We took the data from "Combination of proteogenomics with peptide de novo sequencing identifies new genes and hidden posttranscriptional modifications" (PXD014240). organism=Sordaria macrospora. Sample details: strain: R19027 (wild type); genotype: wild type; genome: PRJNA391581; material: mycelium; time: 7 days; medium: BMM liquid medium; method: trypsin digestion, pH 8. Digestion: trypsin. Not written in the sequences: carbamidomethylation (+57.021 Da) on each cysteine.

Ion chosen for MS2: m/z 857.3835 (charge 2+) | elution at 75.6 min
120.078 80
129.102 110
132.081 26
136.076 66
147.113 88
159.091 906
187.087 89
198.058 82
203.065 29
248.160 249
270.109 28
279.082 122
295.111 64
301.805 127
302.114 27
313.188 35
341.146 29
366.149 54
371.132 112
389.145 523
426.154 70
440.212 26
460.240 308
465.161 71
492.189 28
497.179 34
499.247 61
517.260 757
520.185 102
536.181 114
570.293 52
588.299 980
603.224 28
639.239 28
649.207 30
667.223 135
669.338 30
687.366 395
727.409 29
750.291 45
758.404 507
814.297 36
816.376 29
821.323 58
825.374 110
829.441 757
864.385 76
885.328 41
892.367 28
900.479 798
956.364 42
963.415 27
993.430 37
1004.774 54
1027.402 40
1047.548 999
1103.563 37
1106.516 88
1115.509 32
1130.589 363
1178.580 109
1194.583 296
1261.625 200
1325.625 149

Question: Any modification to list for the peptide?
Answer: Affirmative: oxidation on M5.

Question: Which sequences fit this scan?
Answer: SDWMM[+15.9949]FAAAVAGPDTK 95%

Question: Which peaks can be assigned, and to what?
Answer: Imm-F at 120.078, y1-18 at 129.102, y1 at 147.113, Imm-W at 159.091, b2 at 203.065, y2 at 248.160, int. GPD at 270.109, int. MM[+15.9949] at 279.082, int. M[+15.9949]F at 295.111, int. DW at 302.114, int. AAAV at 313.188, int. AGPD at 341.146, int. M[+15.9949]FA at 366.149, b3-18 at 371.132, b3 at 389.145, int. MM[+15.9949]F at 426.154, y4 at 460.240, int. WMM[+15.9949] at 465.161, a4 at 492.189, y5-18 at 499.247, y5 at 517.260, b4 at 520.185, y6-18 at 570.293, y6 at 588.299, b5-64 at 603.224, b5-18 at 649.207, b5 at 667.223, y7 at 687.366, b6-64 at 750.291, y8 at 758.404, b6 at 814.297, y9 at 829.441, b7 at 885.328, b8-64 at 892.367, y10 at 900.479, b8 at 956.364, b9 at 1027.402, y11 at 1047.548, y12-64 at 1130.589, y12 at 1194.583, y13-64 at 1261.625, y13 at 1325.625

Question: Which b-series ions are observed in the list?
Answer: b2, b3, b4, b5, b6, b7, b8 and b9.

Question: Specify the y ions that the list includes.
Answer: y1, y2, y4, y5, y6, y7, y8, y9, y10, y11, y12 and y13.

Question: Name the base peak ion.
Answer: The identity of the m/z 1047.548 peak is y11: the last 11 residues (FAAAVAGPDTK), charge 1+.